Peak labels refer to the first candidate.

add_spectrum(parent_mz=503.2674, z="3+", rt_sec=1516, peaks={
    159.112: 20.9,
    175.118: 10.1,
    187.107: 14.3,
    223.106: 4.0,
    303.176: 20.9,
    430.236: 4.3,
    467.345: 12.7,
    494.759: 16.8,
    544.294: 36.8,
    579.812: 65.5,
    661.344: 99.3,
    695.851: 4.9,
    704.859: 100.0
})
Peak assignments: y1 at 175.118, y2 at 303.176, y7 2+ at 430.236, y8 2+ at 494.759, y9 2+ at 544.294, y10 2+ at 579.812, y11 2+ at 661.344, y12 2+ at 704.859, b2 at 187.107, y12-H2O 2+ at 695.851, a2 at 159.112
Proposed sequence: VSYAVEATRVEQR
ID confidence: 99%
Modified residues: none
Elemental formula: C64H106N20O22
Monoisotopic mass: 1506.7791 Da
Precursor error: +0.9 ppm
Explained intensity: 96%
Residues whose order the peaks leave open: A7-E11

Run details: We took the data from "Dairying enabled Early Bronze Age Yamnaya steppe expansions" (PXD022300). Experimental condition: organism: Homo sapiens; material: dental calculus (ancient). The protease used was trypsin. MS used: Q Exactive HF.